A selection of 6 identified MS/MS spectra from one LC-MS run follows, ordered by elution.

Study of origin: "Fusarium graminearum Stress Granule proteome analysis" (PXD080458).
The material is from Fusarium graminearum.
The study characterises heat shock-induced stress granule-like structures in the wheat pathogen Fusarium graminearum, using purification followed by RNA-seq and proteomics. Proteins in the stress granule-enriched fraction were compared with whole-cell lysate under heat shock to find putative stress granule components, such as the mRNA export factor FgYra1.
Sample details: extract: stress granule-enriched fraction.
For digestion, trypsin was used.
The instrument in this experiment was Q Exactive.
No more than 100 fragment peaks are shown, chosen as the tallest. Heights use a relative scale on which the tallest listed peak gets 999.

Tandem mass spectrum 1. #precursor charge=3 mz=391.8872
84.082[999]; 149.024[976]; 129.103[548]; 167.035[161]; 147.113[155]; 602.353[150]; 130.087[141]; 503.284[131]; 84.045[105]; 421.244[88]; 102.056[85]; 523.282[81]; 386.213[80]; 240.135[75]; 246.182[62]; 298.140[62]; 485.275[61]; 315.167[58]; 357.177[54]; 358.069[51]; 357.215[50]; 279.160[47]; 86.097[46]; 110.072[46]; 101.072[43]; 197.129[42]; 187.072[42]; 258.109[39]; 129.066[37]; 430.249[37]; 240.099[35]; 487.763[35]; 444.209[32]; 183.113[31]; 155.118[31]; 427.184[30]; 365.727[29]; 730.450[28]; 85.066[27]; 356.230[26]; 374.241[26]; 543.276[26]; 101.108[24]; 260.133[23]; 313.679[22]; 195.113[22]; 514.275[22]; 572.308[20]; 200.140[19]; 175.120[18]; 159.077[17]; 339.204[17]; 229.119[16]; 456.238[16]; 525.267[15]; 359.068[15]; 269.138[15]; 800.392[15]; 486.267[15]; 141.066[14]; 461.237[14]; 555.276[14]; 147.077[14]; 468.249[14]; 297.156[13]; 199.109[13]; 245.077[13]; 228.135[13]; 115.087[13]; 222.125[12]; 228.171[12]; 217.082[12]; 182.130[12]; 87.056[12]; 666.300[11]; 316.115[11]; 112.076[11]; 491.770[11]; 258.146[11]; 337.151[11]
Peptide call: KADEKVEQVK (99%)
Modified residues: none; Molecular formula: C50H88N14O18; Source protein: protein disulfide-isomerase (FUG_LOCUS122192, A0A2H3HTR9); Protein positions: 361-370
Explained peaks: {"imm. E-H2O": 84.045, "imm. K-NH3": 84.082, "imm. Q": 101.072, "a1": 101.108, "imm. E": 102.056, "y1-H2O": 129.103, "y1-NH3": 130.087, "y1": 147.113, "b2-H2O": 182.130, "b2-NH3": 183.113, "b2": 200.140, "y2-H2O": 228.171, "y2": 246.182, "b3-H2O": 297.156, "b3-NH3": 298.140, "b3": 315.167, "internal-ADE": 316.115, "y3-H2O": 356.230, "internal-VEQ": 357.177, "y3-NH3": 357.215, "y6++": 365.727, "y3": 374.241, "precursor-NH3+++": 386.213, "y7-H2O++": 421.244, "b4-NH3": 427.184, "y7++": 430.249, "b4": 444.209, "y4-H2O": 485.275, "y8++": 487.763, "y4": 503.284, "b9++": 514.275, "y9++": 523.282, "b5-NH3": 555.276, "b5": 572.308, "y5": 602.353, "y6": 730.450}

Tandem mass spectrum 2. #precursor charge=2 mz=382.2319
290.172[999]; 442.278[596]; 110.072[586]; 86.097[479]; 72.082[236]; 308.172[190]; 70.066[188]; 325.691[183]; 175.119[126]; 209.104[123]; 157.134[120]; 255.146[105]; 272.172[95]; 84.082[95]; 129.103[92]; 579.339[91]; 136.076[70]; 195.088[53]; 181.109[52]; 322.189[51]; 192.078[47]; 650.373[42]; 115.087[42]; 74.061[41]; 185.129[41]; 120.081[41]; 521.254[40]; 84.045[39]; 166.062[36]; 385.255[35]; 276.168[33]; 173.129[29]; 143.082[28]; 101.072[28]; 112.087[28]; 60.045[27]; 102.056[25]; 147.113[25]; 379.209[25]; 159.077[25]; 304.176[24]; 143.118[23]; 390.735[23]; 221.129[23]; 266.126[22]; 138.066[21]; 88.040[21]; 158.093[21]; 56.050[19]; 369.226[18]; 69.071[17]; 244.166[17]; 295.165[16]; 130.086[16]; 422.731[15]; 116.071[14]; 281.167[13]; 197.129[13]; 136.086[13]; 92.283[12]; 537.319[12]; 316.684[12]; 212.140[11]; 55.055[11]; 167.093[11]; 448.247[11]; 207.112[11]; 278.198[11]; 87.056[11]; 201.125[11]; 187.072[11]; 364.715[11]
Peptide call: IAHGIPR (99%)
Modified residues: none; Molecular formula: C34H58N12O8; Source protein: Ketoreductase domain-containing protein (FUG_LOCUS289683, A0A2H3FUH8); Protein positions: 79-85
Explained peaks: {"imm. P": 70.066, "imm. L/I": 86.097, "imm. H": 110.072, "imm. R-NH3": 112.087, "a2": 157.134, "y1-NH3": 158.093, "internal-HG-CO": 167.093, "y1": 175.119, "internal-AH-CO": 181.109, "b2": 185.129, "internal-HG": 195.088, "internal-AH": 209.104, "y2-NH3": 255.146, "internal-AHG": 266.126, "y2": 272.172, "y5++": 290.172, "b3-H2O": 304.176, "internal-HGI": 308.172, "b3": 322.189, "y6++": 325.691, "b4": 379.209, "y3": 385.255, "y4": 442.278, "y5": 579.339, "y6": 650.373}

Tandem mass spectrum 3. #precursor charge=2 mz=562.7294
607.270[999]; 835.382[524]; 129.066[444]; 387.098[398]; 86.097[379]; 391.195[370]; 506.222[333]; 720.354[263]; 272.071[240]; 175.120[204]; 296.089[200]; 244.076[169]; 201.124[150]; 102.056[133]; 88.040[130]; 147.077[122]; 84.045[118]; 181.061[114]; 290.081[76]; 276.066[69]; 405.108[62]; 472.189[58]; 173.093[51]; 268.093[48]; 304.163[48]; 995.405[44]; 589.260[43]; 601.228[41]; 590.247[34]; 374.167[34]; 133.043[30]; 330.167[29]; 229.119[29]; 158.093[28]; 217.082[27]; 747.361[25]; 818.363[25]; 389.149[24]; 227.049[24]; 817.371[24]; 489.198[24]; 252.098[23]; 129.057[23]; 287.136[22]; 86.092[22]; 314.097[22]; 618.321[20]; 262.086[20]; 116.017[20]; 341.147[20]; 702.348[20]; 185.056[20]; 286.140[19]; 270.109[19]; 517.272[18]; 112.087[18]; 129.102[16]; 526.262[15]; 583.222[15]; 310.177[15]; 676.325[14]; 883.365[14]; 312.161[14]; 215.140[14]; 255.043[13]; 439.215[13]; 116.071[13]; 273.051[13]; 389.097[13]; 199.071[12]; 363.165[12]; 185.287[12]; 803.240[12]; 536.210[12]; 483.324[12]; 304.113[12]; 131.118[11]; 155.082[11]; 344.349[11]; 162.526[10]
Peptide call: EC[Carbamidomethyl]DITDSER (99%)
Modified residues: carbamidomethylation on C2; Molecular formula: C42H69N13O21S; Source protein: Sterol-4-alpha-carboxylate 3-dehydrogenase ERG26, decarboxylating (FUG_LOCUS257675, A0A4U9EP75); Protein positions: 102-110
Explained peaks: {"imm. E-H2O": 84.045, "imm. L/I": 86.097, "imm. D": 88.040, "a1": 102.056, "imm. R-NH3": 112.087, "imm. C(cam)": 133.043, "y1-NH3": 158.093, "y1": 175.120, "internal-TD-H2O": 199.071, "internal-DI-CO": 201.124, "internal-IT": 215.140, "internal-TD": 217.082, "internal-DI": 229.119, "a2": 262.086, "b2-H2O": 272.071, "internal-C[Carbamidomethyl]D": 276.066, "y2-NH3": 287.136, "b2": 290.081, "internal-TDS": 304.113, "y2": 304.163, "internal-DIT": 330.167, "y3-NH3": 374.167, "b3-H2O": 387.098, "internal-C[Carbamidomethyl]DI": 389.149, "y3": 391.195, "b3": 405.108, "y4-NH3": 489.198, "y4": 506.222, "y5-H2O": 589.260, "y5-NH3": 590.247, "b5-H2O": 601.228, "y5": 607.270, "y6-H2O": 702.348, "y6": 720.354, "y7-H2O": 817.371, "y7-NH3": 818.363, "y7": 835.382, "y8": 995.405}

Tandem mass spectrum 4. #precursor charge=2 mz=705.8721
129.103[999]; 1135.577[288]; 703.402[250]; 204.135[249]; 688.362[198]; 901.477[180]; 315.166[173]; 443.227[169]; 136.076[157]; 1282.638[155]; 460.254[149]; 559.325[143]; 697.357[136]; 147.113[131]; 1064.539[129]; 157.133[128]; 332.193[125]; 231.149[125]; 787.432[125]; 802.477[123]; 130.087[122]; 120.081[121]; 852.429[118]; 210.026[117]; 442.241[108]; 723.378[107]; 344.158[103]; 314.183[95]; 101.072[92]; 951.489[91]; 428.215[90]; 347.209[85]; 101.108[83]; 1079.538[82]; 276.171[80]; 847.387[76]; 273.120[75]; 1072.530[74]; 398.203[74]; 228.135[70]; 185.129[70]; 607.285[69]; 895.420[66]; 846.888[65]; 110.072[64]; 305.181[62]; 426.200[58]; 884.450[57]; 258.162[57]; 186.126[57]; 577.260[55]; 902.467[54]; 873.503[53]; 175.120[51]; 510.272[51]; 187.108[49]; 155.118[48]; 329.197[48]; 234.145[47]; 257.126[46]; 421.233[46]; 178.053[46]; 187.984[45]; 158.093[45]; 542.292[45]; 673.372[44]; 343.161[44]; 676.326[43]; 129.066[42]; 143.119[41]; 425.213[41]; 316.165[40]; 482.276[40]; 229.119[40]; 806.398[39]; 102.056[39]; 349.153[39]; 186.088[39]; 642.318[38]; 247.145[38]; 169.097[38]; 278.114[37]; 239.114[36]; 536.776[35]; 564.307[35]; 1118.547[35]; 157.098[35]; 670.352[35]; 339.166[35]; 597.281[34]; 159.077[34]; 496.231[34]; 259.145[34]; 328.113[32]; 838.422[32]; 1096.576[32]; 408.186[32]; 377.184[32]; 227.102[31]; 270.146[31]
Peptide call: KFAYNVEVQQGK (99%)
Modified residues: none; Molecular formula: C64H99N17O19; Source protein: NmrA-like domain-containing protein (FUG_LOCUS145054, A0A4V6J7E9); Protein positions: 102-113
Explained peaks: {"imm. Q": 101.072, "a1": 101.108, "imm. E": 102.056, "imm. F": 120.081, "y1-H2O": 129.103, "y1-NH3": 130.087, "imm. Y": 136.076, "y1": 147.113, "internal-QG-CO": 158.093, "internal-QG": 186.088, "y2-H2O": 186.126, "y2-NH3": 187.108, "y2": 204.135, "internal-VQ": 228.135, "internal-VE": 229.119, "internal-QQ": 257.126, "b2-H2O": 258.162, "b2-NH3": 259.145, "b2": 276.171, "internal-YN": 278.114, "y3-H2O": 314.183, "y3-NH3": 315.166, "b3-H2O": 329.197, "y3": 332.193, "internal-NVE": 343.161, "b3": 347.209, "internal-AYN": 349.153, "internal-YNV": 377.184, "y8-H2O++": 442.241, "y4-NH3": 443.227, "y4": 460.254, "a4": 482.276, "b4": 510.272, "y5-NH3": 542.292, "y5": 559.325, "b5-NH3": 607.285, "y6-H2O": 670.352, "y6": 688.362, "precursor-NH3++": 697.357, "b6": 723.378, "y7": 787.432, "b7": 852.429, "y8-NH3": 884.450, "y8": 901.477, "b8": 951.489, "y9": 1064.539, "y10-NH3": 1118.547, "y10": 1135.577, "y11": 1282.638}

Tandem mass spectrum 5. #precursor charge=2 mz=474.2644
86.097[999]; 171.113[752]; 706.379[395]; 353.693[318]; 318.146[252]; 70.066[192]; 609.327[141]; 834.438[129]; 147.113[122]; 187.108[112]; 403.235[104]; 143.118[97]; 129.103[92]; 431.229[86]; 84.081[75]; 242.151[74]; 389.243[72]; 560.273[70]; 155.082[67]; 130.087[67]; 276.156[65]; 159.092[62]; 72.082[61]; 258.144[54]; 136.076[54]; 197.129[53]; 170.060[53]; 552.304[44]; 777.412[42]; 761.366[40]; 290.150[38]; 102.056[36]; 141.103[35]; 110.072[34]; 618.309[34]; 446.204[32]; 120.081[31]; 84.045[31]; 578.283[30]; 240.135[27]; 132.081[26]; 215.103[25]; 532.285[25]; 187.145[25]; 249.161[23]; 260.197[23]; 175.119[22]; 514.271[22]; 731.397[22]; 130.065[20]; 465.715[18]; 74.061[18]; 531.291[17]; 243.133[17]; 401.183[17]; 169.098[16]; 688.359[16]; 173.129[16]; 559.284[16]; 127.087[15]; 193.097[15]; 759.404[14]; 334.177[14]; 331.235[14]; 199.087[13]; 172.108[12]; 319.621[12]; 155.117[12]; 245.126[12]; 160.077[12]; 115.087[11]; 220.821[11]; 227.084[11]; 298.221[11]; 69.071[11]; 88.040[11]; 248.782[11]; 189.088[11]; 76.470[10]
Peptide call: LGAPGYIEK (99%)
Modified residues: none; Molecular formula: C44H70N10O13
Explained peaks: {"imm. P": 70.066, "imm. E-H2O": 84.045, "imm. K-NH3": 84.081, "imm. L/I": 86.097, "imm. E": 102.056, "internal-PG-CO": 127.087, "y1-H2O": 129.103, "y1-NH3": 130.087, "imm. Y": 136.076, "internal-AP-CO": 141.103, "a2": 143.118, "y1": 147.113, "internal-PG": 155.082, "internal-AP": 169.098, "b2": 171.113, "b3": 242.151, "internal-IE": 243.133, "y2-H2O": 258.144, "y2": 276.156, "internal-PGY": 318.146, "internal-GYI": 334.177, "y6++": 353.693, "y3": 389.243, "internal-PGYI": 431.229, "a6": 531.291, "y4": 552.304, "b6": 559.284, "internal-PGYIE": 560.273, "y5": 609.327, "y6": 706.379, "y7-H2O": 759.404, "y7": 777.412, "y8": 834.438}

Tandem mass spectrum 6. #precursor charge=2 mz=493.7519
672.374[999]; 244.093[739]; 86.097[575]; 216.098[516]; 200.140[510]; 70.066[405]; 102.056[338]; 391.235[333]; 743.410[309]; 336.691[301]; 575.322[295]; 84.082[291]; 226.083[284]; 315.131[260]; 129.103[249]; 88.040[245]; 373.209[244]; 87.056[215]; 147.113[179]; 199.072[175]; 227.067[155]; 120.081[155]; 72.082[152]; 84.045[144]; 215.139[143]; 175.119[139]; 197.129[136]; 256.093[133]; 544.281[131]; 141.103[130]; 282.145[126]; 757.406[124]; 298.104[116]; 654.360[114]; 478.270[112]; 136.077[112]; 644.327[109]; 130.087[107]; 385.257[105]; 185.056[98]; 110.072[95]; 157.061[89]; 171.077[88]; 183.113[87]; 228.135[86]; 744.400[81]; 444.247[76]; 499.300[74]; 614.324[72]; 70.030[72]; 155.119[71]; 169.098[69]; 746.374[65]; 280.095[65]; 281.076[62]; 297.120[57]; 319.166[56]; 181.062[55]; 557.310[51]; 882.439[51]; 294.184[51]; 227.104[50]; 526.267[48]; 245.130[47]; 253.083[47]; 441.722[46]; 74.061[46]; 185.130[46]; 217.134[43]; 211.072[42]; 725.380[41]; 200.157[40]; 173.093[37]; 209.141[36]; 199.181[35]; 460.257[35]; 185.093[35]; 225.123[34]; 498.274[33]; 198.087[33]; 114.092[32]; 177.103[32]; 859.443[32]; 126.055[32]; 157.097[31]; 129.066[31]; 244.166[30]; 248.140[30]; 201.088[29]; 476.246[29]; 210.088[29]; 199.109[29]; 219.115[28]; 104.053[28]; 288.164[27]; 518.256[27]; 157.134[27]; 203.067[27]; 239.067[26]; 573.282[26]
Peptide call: NEAPPSPFK (99%)
Modified residues: none; Molecular formula: C45H67N11O14; Source protein: Uncharacterized protein (FUG_LOCUS356340, A0A2H3FGB4); Protein positions: 20-28
Explained peaks: {"imm. P": 70.066, "imm. E-H2O": 84.045, "imm. K-NH3": 84.082, "a1": 87.056, "imm. E": 102.056, "imm. F": 120.081, "y1-H2O": 129.103, "y1-NH3": 130.087, "internal-AP-CO": 141.103, "y1": 147.113, "internal-PS-CO": 157.097, "internal-AP": 169.098, "internal-EA-CO": 173.093, "internal-PS": 185.093, "internal-EA": 201.088, "a2": 216.098, "internal-PF-CO": 217.134, "b2-H2O": 226.083, "b2-NH3": 227.067, "b2": 244.093, "internal-PF": 245.130, "internal-PPS": 282.145, "y5++": 288.164, "y2": 294.184, "b3-H2O": 297.120, "b3-NH3": 298.104, "b3": 315.131, "y6++": 336.691, "y3": 391.235, "y4-H2O": 460.257, "y4": 478.270, "internal-PPSPF": 526.267, "y5-H2O": 557.310, "y5": 575.322, "y6-H2O": 654.360, "y6": 672.374, "y7": 743.410}